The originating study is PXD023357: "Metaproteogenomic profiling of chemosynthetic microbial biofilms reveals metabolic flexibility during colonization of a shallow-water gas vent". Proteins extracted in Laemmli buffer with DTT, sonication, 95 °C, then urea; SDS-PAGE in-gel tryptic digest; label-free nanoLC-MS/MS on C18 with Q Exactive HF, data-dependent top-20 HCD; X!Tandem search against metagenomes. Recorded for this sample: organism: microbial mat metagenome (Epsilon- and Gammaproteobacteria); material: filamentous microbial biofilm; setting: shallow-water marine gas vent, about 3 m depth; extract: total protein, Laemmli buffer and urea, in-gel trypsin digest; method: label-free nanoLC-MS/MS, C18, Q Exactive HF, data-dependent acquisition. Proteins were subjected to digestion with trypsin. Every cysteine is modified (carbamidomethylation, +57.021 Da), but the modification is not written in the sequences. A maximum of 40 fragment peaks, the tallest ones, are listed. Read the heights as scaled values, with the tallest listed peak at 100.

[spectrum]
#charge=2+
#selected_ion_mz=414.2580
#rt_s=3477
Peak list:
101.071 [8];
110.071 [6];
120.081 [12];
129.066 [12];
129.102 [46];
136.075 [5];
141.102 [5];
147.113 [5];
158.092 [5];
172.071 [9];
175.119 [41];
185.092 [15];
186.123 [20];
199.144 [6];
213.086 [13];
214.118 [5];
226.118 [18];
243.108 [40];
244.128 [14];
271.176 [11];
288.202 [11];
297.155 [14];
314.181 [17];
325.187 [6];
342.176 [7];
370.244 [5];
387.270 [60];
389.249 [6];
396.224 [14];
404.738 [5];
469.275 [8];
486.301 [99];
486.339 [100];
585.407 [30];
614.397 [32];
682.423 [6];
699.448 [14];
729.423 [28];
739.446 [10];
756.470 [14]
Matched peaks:
y1 +R	175.119
y2 +I	288.202
y3 +V	387.270
y4 +V	486.339
y5 +V	585.407
y6 +N	699.448
y7 +G	756.470
b2 +AG	129.066
b3 +N	243.108
b4 +V	342.176
y1-NH3	158.092
y2-NH3	271.176
y3-NH3	370.244
y6-NH3	682.423
y7-NH3	739.446
a2	101.071
a4	314.181
int. GN	172.071
int. NV-CO	186.123
int. VV	199.144
int. NV	214.118
Possible peptides: {"AGNVVVIR": 0.99}
PTMs: none
Molecular formula: C36H66N12O10
Precursor error: -1.3 ppm
Neutral mass: 826.501 Da